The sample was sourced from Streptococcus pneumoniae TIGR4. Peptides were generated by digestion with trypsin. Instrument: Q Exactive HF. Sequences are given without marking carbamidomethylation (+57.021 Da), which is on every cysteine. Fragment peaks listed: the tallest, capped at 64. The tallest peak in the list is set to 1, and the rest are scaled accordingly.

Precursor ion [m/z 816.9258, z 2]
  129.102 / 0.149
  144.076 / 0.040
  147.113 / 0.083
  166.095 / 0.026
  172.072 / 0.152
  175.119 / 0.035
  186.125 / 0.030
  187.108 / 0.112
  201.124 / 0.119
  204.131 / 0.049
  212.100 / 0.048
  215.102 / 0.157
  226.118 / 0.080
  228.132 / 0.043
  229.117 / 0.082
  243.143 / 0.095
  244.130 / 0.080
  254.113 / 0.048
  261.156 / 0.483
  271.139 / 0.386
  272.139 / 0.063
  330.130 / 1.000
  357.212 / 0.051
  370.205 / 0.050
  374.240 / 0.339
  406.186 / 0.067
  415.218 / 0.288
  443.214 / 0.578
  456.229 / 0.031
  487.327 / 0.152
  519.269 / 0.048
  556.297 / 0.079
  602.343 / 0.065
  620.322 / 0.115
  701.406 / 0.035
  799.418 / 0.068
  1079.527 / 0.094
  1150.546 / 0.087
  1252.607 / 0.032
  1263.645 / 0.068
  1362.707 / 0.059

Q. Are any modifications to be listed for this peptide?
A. No.

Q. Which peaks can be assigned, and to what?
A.
147.113 → y1 +K
204.131 → y2 +G
406.186 → y4 +SD
519.269 → y5 +L
620.322 → y6 +T
1079.527 → y11
1150.546 → y12 +A
1263.645 → y13 +L
1362.707 → y14 +V
172.072 → b2 +NG
271.139 → b3 +V
370.205 → b4 +V
129.102 → y1-H2O
187.108 → y2-NH3
254.113 → b3-NH3
144.076 → a2
243.143 → a3

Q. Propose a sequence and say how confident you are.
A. NGVVLASDSAVTLSDGK (0.99)

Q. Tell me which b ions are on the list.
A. b2, b3 and b4.

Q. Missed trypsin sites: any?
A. The peptide contains none.

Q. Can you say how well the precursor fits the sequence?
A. The error is +0.3 ppm, given a calculated m/z of 816.9256.